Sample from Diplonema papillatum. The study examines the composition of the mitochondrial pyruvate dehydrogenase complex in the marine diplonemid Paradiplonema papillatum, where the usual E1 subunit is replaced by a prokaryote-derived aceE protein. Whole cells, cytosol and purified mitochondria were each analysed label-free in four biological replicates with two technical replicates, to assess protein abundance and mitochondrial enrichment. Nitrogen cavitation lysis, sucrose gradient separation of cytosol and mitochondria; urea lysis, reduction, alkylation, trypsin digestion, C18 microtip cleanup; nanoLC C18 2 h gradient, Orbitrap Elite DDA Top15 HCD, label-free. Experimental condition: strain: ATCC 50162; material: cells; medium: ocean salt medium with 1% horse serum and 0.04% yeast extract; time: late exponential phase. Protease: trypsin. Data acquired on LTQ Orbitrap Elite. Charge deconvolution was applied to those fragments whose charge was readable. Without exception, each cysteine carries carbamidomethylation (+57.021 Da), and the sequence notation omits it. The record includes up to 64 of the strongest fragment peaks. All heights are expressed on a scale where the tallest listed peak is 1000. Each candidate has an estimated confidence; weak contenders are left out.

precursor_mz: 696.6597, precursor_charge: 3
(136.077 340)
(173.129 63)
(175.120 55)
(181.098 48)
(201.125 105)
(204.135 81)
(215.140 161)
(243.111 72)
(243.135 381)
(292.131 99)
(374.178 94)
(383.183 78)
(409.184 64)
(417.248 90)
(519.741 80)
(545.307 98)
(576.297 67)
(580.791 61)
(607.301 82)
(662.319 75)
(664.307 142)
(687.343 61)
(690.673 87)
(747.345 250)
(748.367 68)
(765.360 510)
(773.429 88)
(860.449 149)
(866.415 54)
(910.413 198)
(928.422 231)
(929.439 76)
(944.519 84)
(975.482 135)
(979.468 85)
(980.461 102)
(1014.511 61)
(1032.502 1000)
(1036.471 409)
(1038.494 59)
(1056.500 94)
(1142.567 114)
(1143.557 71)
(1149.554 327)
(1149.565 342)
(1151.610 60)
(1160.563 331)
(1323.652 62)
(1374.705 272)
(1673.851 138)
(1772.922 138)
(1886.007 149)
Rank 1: HGVDPTGTYQGDSDLQLER
Chance of being right: 99%
Other possibilities: none
PTMs: none; Chemical formula: C87H134N26O34; Theoretical neutral mass: 2086.9556 Da; Mass error: +0.8 ppm; Explained intensity: 61%; Cleavage: one end was not made by the enzyme
Fragment ions:
136.077 → Imm-Y
175.120 → y1
215.140 → internal LE-CO
243.135 → internal LE
292.131 → internal YQ
374.178 → b8-H2O++
383.183 → b8++
409.184 → b4
417.248 → y3
519.741 → b10-H2O++
545.307 → y4
580.791 → y10++
662.319 → y11++
664.307 → b7
747.345 → b8-H2O
765.360 → b8
773.429 → y6
860.449 → y7
910.413 → b9-H2O
928.422 → b9
929.439 → b9 M+1
975.482 → y8
1032.502 → y9
1142.567 → y10-H2O
1143.557 → y10-H2O M+1
1160.563 → y10